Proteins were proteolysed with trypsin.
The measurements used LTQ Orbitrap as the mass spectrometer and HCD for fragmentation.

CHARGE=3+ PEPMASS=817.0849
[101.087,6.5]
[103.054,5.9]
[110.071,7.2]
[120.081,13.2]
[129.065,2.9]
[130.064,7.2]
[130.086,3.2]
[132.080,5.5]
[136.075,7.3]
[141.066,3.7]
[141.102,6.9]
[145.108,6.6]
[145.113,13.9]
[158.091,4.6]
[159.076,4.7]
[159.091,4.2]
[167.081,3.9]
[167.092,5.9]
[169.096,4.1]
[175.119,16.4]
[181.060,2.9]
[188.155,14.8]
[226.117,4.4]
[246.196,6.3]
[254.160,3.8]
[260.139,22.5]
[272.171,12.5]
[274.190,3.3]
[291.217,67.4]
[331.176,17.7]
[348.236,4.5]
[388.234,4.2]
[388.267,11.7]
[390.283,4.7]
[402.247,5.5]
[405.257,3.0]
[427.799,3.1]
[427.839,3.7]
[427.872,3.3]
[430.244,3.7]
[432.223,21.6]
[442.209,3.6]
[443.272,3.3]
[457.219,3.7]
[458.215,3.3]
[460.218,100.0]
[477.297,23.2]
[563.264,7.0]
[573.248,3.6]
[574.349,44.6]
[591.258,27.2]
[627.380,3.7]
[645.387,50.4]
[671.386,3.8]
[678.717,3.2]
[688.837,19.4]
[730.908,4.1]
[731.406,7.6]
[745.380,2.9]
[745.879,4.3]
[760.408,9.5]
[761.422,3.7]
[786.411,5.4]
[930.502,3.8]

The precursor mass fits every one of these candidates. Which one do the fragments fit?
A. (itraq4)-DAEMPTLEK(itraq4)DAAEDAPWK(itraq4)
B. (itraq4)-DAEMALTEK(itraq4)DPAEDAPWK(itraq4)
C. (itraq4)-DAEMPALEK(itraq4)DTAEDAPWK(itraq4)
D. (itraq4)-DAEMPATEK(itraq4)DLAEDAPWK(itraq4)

Answer: D
Counting the matched b and y ions gives 10 for A, 10 for B, 10 for C and 12 for D.

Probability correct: 99%
Labelled peaks: {"b3": 460.218, "y1": 291.217, "y4": 645.387, "y3": 574.349, "b4": 591.258, "y2": 477.297, "b1": 260.139, "a3": 432.223, "b10 2+": 688.837, "b2": 331.176, "y5": 760.408, "a4": 563.264, "internal PA-CO": 141.102, "internal EK(itraq4)": 402.247, "internal PATEK(itraq4)D": 786.411, "b11 2+ iso1": 745.879, "internal K(itraq4)D": 388.234, "W immonium": 159.091, "y10 2+": 730.908, "internal PA": 169.096, "internal PATEK(itraq4)": 671.386, "y4-H2O": 627.380, "b4-H2O": 573.248, "b3-H2O": 442.209, "y1-NH3": 274.190, "b11 2+": 745.380}